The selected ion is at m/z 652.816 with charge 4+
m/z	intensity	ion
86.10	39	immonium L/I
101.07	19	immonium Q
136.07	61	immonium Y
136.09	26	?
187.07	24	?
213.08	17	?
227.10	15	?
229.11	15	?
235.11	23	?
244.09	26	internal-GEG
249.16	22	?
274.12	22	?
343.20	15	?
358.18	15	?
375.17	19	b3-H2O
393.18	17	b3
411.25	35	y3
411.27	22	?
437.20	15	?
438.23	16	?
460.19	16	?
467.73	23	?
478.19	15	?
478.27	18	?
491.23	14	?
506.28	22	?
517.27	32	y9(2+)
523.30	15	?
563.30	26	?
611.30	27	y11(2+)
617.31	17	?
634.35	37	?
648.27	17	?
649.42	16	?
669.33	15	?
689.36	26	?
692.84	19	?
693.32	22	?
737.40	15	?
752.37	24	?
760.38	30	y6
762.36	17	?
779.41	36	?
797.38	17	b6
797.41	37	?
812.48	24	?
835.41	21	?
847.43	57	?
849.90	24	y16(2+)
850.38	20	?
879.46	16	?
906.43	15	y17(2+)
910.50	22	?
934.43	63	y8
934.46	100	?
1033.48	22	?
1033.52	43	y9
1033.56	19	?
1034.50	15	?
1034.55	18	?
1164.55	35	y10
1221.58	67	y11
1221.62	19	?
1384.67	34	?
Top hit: YTQLQYIGEGAYGMVSSAYDHVR
ID confidence: good, 90%
Could also be: n/a
Modified residues: none
Monoisotopic mass: 2607.2064 Da
Intensity explained: 35%
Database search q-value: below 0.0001
Protein match: Mitogen-activated protein kinase 3 (MAPK3, P27361)
Residues: 42-64
Species: Homo sapiens
Observed mass: 2607.235 Da
Order not shown by the fragments: Y1-Q3, L4-Y6, G8-Y12, A18-D20, H21-R23

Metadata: The material is from Homo sapiens. Enzyme: trypsin. Data acquired on TripleTOF 5600.